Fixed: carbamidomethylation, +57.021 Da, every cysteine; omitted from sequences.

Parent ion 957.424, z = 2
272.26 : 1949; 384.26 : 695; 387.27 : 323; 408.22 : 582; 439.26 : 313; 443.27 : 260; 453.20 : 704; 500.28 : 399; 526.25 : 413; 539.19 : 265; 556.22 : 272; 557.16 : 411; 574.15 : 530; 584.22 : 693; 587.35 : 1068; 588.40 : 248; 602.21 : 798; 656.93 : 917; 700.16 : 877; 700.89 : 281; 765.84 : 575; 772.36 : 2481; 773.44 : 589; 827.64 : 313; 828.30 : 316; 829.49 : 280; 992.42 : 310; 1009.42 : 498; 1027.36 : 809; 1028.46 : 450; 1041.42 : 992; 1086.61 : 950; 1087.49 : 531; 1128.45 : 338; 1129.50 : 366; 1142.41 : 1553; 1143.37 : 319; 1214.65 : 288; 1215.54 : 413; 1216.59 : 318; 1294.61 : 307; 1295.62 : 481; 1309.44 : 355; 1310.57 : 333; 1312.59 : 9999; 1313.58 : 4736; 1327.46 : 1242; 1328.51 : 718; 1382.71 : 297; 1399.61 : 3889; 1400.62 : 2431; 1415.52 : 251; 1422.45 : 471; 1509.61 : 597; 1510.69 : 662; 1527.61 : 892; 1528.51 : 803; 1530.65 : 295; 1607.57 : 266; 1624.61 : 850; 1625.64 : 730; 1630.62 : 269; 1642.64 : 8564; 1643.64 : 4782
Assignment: YGYMSPEQADGQSIDPR
How sure: 0.99
Alternatives: none close
PTMs: none | Molecular formula: C81H120N22O30S | Calculated monoisotopic mass: 1912.8261 Da | Bond coverage: 11 of 16 | Source protein: Protein kinase domain-containing protein (B9G79_03640, A0A1Z3N5I6) | Position in protein: 190-206 | Species: Bdellovibrio bacteriovorus | Measured neutral mass: 1912.833 Da | Order not shown by the fragments: Y1-Y3, Q8-A9, G11-Q12, P16-R17
Assignments:
  272.26 y2+
  384.26 b3+
  387.27 y3+
  500.28 y4+
  574.15 a5+
  584.22 b5-H2O+
  587.35 y5+
  588.40 y5+ iso1
  602.21 b5+
  656.93 y12++
  700.16 y13++
  765.84 y14++
  772.36 y7+
  773.44 y7+ iso1
  828.30 b7+
  1009.42 b9-H2O+
  1027.36 b9+
  1028.46 b9+ iso1
  1086.61 y10+
  1087.49 y10+ iso1
  1142.41 b10+
  1143.37 b10+ iso1
  1215.54 y11+
  1216.59 y11+ iso1
  1294.61 y12-H2O+
  1295.62 y12-NH3+
  1309.44 b12-H2O+
  1312.59 y12+
  1313.58 y12+ iso1
  1327.46 b12+
  1328.51 b12+ iso1
  1399.61 y13+
  1400.62 y13+ iso1
  1509.61 b14-H2O+
  1510.69 b14-NH3+
  1527.61 b14+
  1528.51 b14+ iso1
  1530.65 y14+
  1624.61 b15-H2O+
  1642.64 b15+
  1643.64 b15+ iso1

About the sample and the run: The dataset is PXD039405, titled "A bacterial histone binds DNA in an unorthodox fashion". Sample conditions: organism: Bdellovibrio bacteriovorus; material: cells; extract: sucrose gradient top fraction (soluble cytosolic proteins); method: LTQ Orbitrap Velos, CID, 120 min stepped gradient. Digestion was done with trypsin. Which fragmentation method? CID. MS2 resolution: low (0.5 m/z tolerance).